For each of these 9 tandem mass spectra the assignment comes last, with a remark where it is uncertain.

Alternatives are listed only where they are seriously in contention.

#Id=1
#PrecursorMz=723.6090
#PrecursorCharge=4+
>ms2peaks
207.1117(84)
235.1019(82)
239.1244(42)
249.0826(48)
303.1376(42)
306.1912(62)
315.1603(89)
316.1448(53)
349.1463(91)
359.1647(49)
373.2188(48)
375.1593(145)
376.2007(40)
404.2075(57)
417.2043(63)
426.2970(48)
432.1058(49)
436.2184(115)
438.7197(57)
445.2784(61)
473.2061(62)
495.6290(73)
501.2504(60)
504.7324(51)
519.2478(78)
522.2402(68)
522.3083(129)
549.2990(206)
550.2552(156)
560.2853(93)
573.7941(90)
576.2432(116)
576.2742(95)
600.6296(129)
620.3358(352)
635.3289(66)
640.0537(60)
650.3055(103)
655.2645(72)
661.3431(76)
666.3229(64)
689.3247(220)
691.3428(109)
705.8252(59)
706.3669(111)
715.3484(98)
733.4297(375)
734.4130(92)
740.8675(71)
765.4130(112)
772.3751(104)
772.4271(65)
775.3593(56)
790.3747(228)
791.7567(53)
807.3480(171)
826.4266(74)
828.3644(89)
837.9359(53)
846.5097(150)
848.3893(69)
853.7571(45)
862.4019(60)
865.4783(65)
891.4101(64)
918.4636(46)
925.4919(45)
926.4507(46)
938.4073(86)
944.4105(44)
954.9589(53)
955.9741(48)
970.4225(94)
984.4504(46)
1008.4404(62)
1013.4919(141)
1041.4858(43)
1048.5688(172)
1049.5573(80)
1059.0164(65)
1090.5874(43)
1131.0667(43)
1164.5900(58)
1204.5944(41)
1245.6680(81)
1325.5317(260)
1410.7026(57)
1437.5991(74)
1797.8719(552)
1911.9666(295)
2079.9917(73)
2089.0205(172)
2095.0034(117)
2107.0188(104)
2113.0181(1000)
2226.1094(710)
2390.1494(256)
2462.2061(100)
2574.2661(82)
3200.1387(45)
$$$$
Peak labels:
mz,ion
519.2478,y4
576.2742,y5
807.3480,y7
970.4225,y8
1410.7026,y12
1797.8719,y16
955.9741,y17^2
1013.4919,y18^2
2113.0181,y19
2226.1094,y20
2574.2661,y23
666.3229,b6
853.7571,b23^3
315.1603,y3-18
316.1448,y3-17
501.2504,y4-18
862.4019,y15-17^2
2095.0034,y19-18
ID: VFANAYLSDLGGC[Carbamidomethyl]IKALKYC[Carbamidomethyl]AGWADK, 0.90
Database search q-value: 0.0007; Order taken from the database: V1-A3, N4-Y6, G11-I14, K15-K18, C20-A21, A24-K26

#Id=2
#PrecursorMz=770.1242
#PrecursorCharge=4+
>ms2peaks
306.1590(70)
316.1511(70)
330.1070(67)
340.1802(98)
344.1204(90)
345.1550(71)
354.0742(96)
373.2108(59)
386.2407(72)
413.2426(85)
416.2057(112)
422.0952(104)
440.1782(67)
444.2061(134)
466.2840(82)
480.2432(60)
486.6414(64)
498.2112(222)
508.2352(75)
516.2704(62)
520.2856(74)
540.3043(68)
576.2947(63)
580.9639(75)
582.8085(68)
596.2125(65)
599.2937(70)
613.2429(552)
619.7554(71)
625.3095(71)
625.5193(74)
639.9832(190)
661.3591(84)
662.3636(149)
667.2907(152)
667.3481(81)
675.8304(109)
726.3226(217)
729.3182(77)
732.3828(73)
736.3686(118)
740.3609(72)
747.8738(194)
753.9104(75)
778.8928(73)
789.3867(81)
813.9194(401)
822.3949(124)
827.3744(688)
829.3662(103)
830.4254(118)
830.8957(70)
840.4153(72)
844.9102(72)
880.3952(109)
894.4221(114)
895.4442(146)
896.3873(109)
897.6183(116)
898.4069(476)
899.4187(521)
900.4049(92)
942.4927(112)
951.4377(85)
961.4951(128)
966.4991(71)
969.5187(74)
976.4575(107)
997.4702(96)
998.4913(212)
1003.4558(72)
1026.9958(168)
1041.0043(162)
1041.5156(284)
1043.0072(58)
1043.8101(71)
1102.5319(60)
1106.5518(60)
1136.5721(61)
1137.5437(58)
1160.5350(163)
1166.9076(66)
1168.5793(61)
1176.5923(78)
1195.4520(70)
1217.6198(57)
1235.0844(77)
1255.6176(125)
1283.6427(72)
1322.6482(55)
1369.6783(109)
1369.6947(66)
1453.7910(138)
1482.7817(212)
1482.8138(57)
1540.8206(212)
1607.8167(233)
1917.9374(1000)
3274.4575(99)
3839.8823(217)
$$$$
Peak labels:
mz,ion
498.2112,y3
613.2429,y4
726.3226,y5
827.3744,y6
898.4069,y7
997.4702,y8
1160.5350,y9
942.4927,b7
1168.5793,b9
1917.9374,b16
639.9832,b16^3
1041.0043,b17^2
1176.5923,b20^2
596.2125,y4-17
880.3952,y7-18
675.8304,b11-18^2
732.3828,b12-18^2
1607.8167,b14-18
540.3043,internal PELSL
ID: RLDHYEKPELSLGSYEYVATLDYC[Carbamidomethyl]R, 0.90
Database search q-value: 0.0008; Order taken from the database: R1-K7, P8-E9, L10-E16, Y23-R25

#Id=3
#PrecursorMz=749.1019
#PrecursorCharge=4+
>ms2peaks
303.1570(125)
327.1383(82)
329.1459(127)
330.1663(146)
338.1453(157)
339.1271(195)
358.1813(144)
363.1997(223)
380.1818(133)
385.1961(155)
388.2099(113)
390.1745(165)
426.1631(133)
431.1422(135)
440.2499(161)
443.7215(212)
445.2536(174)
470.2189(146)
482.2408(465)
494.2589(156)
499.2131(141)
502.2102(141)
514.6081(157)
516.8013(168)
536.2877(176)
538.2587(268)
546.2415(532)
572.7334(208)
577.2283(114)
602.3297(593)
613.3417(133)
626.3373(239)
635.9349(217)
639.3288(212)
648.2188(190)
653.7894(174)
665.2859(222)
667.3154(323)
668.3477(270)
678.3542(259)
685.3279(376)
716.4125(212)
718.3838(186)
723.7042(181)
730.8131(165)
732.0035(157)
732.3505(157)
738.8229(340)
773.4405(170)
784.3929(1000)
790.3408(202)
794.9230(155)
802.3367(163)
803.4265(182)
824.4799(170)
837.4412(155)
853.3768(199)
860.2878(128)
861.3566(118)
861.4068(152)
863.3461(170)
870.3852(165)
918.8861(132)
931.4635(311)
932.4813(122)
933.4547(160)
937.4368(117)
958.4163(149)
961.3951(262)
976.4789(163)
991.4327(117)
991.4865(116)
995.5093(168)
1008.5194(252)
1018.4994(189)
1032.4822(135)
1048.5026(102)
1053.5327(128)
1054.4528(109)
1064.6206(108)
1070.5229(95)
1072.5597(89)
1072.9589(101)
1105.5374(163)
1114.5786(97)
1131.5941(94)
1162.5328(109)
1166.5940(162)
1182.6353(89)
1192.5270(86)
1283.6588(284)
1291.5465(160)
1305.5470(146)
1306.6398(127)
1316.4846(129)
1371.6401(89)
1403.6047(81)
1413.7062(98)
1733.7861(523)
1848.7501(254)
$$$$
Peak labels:
mz,ion
546.2415,y4
732.3505,y6
738.8229,y13^2
1733.7861,y16
338.1453,b3
538.2587,b5
685.3279,b6
784.3929,b7
931.4635,b8
668.3477,y6-64
667.3154,b6-18
937.4368,b18-17^2
330.1663,internal ELS
ID: HAELSFVFLTDGVTGNDSLEESVHSM[Oxidation]R, 0.90
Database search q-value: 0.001; Order taken from the database: H1-E3, L4-S5, L9-D11, G12-T14, G15-E21, S22-V23, H24-R27

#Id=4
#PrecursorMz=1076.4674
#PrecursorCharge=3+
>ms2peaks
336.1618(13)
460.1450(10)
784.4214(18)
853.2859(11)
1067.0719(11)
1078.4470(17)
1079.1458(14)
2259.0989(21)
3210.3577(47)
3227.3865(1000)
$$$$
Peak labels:
mz,ion
784.4214,y13^2
2259.0989,y19
3227.3865,precursor
ID: C[Carbamidomethyl]C[Carbamidomethyl]ESTSEDC[Carbamidomethyl]MASELPEHTIKIC[Carbamidomethyl]QNLSK, 0.60; or other, 0.40

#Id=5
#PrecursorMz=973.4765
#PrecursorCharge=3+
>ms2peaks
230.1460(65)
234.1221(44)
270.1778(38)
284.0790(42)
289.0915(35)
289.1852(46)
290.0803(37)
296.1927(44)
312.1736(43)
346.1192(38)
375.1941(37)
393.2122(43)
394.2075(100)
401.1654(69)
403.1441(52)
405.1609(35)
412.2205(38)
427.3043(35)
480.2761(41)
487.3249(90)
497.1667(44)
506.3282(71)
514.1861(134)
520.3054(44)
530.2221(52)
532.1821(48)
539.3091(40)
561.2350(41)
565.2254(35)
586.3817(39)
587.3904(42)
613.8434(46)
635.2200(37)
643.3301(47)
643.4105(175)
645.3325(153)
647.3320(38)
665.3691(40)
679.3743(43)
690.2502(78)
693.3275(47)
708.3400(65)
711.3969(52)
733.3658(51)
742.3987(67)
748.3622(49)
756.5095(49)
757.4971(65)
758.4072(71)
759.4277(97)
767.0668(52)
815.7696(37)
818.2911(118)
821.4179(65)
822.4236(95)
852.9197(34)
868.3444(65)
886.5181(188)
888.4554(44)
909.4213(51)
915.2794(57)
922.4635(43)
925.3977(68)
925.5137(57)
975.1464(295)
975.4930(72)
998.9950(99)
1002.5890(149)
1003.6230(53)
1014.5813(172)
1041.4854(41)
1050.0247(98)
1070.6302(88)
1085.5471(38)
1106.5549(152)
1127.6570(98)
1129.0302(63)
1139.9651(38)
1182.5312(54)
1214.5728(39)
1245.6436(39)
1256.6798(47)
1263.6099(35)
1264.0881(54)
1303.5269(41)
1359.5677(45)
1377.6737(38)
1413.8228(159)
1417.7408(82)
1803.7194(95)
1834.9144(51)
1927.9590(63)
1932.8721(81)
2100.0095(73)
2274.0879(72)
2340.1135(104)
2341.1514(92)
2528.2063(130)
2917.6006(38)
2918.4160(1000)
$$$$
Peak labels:
mz,ion
289.1852,y3
645.3325,y6
886.5181,y8
1070.6302,y10
852.9197,y15^2
998.9950,y17^2
2340.1135,y20
1263.6099,y21^2
230.1460,b2
393.2122,b3
708.3400,b5
821.4179,b6
922.4635,b7
1085.5471,b8
1214.5728,b9
868.3444,b13^2
2274.0879,b18
1129.0302,b18-17^2
1377.6737,b23-18^2
2918.4160,precursor
ID: TKYWELTYEDC[Carbamidomethyl]MDLLAKLPC[Carbamidomethyl]VAAK, 0.99
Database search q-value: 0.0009; Order taken from the database: T1-K2, D10-D13, L15-A16, K17-L18, P19-V21, A22-K24

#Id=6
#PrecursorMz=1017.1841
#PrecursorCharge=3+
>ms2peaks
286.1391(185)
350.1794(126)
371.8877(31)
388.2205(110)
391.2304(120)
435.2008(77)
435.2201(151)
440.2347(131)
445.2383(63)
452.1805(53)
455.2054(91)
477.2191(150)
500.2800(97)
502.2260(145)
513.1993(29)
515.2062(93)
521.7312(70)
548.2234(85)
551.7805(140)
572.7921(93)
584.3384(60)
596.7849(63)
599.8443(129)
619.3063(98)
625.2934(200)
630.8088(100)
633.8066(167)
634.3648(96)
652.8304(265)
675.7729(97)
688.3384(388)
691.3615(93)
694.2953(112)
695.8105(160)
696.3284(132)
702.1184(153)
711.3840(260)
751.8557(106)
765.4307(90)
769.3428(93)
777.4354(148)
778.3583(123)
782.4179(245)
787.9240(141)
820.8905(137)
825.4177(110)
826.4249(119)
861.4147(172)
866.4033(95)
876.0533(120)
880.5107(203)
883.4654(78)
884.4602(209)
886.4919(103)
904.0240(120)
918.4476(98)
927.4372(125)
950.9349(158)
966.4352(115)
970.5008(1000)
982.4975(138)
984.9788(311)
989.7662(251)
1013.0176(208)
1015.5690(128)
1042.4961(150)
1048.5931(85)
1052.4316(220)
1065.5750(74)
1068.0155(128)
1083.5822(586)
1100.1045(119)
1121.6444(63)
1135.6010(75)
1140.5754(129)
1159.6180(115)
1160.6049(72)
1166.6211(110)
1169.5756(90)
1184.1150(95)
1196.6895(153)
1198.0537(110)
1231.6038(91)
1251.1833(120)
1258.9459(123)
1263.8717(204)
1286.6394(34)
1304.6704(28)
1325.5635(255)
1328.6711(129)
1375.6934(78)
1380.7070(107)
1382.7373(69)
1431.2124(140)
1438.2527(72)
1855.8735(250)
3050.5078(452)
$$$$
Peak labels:
mz,ion
440.2347,y3
711.3840,y6
782.4179,y7
883.4654,y8
970.5008,y9
1083.5822,y10
1196.6895,y11
1382.7373,y12
861.4147,b7
918.4476,b8
1304.6704,b11
652.8304,b11^2
696.3284,b12^2
927.4372,b15^2
1065.5750,y10-18
513.1993,b4-17
625.2934,b5-18
1286.6394,b11-18
751.8557,b13-18^2
500.2800,internal WILS
ID: QYTHLAFGC[Carbamidomethyl]ILSEFWILSTASALQHR, 0.90
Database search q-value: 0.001; Order taken from the database: Q1-F7, C9-L11, E13-F14, S21-L23, Q24-R26

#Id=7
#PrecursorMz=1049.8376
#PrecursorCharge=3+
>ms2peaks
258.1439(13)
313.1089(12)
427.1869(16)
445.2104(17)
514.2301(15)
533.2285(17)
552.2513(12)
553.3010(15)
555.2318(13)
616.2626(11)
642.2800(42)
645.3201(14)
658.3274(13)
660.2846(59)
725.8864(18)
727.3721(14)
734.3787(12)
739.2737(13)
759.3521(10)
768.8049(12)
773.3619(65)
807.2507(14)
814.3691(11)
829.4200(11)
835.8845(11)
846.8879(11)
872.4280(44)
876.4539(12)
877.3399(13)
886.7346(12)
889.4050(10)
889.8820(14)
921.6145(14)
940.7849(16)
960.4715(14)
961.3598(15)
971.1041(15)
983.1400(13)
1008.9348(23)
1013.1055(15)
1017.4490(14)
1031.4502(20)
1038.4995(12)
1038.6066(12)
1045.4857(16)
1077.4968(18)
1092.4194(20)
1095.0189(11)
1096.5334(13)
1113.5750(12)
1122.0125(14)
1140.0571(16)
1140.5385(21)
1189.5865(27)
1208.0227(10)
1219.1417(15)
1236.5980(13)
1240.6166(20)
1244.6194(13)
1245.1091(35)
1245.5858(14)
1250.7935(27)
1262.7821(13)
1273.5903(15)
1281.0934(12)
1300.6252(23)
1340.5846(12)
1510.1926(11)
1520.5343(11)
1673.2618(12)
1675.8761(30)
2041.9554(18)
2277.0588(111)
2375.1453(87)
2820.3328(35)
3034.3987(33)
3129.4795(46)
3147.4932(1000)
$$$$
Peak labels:
mz,ion
1240.6166,y10
725.8864,y12^2
2041.9554,y17
1095.0189,y18^2
2375.1453,y20
1244.6194,y21^2
3034.3987,y26
660.2846,b6
773.3619,b7
872.4280,b8
829.4200,y14-17^2
427.1869,b4-18
642.2800,b6-18
3147.4932,precursor
ID: ISEDSQIVSFDDHSHPIQDTC[Carbamidomethyl]TYILVK, 0.90
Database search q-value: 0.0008; Order taken from the database: S2-Q6, D11-H15, P16-I17, Q18-K27

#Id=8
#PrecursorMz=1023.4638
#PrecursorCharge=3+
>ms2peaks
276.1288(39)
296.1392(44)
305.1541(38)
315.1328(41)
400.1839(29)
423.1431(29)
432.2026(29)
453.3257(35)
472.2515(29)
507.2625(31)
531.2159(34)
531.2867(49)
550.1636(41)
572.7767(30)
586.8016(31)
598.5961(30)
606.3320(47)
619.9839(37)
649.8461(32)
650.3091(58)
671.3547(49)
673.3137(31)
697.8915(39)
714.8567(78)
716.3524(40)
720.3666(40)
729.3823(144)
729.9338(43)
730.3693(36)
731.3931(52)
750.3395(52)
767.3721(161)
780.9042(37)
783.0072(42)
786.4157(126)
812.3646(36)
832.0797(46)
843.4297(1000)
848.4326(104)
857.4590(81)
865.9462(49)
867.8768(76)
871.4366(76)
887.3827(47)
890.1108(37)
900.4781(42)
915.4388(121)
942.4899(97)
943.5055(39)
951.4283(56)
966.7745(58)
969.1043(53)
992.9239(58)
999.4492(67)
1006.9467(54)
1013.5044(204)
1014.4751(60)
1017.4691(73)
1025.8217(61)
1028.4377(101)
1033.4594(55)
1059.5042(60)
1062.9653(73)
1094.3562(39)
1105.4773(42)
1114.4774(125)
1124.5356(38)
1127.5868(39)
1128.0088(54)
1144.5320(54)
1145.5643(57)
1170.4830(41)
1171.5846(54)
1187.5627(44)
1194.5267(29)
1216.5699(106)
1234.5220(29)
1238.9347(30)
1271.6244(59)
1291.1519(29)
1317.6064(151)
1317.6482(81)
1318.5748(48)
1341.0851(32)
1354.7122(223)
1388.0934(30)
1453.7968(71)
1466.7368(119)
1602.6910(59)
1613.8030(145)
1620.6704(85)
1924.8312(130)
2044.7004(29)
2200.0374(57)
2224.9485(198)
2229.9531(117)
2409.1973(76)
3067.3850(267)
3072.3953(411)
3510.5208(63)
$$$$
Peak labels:
mz,ion
531.2867,y4
729.3823,y6
786.4157,y7
843.4297,y8
942.4899,y9
1216.5699,y11
1317.6064,y12
1924.8312,y17
1028.4377,y18^2
767.3721,b6
1013.5044,b8
507.2625,b8^2
1144.5320,b9
572.7767,b9^2
1170.4830,b20^2
650.3091,y12-18^2
750.3395,b6-17
1620.6704,b13-18
867.8768,b14-17^2
1017.4691,precursor-18^3
ID: DVKNFYFVMC[Carbamidomethyl]C[Carbamidomethyl]SSITC[Carbamidomethyl]NVGGPTNLER, 0.90
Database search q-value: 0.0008; Order taken from the database: D1-Y6, F7-V8, C10-I14, C16-N17, P21-T22, N23-R26

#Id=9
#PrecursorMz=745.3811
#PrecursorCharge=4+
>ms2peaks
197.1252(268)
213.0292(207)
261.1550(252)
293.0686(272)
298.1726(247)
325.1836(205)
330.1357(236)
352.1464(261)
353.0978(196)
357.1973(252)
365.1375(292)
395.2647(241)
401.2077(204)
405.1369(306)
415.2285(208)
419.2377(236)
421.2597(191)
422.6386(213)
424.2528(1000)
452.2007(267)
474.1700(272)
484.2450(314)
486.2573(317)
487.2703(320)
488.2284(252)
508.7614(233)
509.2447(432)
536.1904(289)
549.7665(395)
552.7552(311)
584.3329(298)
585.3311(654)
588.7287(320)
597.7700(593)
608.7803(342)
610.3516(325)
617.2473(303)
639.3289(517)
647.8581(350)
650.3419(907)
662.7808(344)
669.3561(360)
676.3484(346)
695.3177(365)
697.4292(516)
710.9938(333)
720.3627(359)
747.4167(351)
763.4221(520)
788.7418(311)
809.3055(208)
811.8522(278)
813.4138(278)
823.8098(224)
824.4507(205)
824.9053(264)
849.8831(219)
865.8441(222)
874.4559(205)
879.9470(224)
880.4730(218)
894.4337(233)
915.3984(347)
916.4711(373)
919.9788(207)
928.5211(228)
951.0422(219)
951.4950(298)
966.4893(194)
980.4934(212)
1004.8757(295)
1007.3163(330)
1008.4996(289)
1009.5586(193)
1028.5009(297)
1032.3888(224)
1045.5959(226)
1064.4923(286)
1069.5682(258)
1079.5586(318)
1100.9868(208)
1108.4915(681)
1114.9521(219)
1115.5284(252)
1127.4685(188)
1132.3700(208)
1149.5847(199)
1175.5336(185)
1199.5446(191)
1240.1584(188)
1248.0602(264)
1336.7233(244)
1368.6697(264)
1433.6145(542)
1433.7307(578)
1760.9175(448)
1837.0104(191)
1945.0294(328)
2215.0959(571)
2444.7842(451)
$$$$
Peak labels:
mz,ion
197.1252,y3^2
261.1550,y4^2
650.3419,y5
763.4221,y6
1149.5847,y10
584.3329,b5
697.4292,b6
1433.7307,b13
879.9470,b16^2
874.4559,y7-18
ID: KLQDVLSPENAHTPVEAAADELEQFVK, 0.90
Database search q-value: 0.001; Order taken from the database: K1-V5, S7-T13, P14-E16, A18-E21, F25-K27

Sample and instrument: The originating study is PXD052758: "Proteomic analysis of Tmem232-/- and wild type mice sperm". The sample comes from Mus musculus. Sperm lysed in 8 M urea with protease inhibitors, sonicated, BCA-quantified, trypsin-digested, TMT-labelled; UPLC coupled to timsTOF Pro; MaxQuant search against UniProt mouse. Cleaved with trypsin. Spectra from timsTOF Pro. Fragment peaks have been charge-reduced to 1+ wherever their charge could be determined.